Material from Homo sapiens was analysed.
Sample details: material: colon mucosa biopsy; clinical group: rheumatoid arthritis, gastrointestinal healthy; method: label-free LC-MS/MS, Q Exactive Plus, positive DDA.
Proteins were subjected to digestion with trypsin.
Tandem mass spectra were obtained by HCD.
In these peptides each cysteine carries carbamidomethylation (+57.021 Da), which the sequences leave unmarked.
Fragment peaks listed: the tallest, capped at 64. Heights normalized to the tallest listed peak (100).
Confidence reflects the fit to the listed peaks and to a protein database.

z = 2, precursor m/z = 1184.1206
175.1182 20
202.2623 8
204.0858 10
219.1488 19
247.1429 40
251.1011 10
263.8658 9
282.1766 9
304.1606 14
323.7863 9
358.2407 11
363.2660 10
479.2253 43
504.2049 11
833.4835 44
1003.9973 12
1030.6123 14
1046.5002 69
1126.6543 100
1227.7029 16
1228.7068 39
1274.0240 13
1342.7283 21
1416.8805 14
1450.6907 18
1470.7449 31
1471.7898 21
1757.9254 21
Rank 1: VFYSITGQGADTPPVGVFIIER as its M+1 isotope
Match confidence: 0.90
Modifications: none
Elemental formula: C110H168N26O32
Bond coverage: 7 of 21
Protein match: Cadherin-1 (CDH1, P12830)
Residues: 188-209
Species: Homo sapiens
Precursor neutral mass: 2366.227 Da (M+1 peak)
Order taken from the database: V1-F2, Y3-A10, P13-V15, G16-I20
Fragment annotation:
m/z 1126.6543: y10
m/z 833.4835: y7
m/z 479.2253: b4-H2O
m/z 247.1429: b2
m/z 1228.7068: y11 iso1
m/z 1342.7283: y12
m/z 175.1182: y1
m/z 219.1488: a2
m/z 1227.7029: y11
m/z 304.1606: y2
m/z 251.1011: YS internal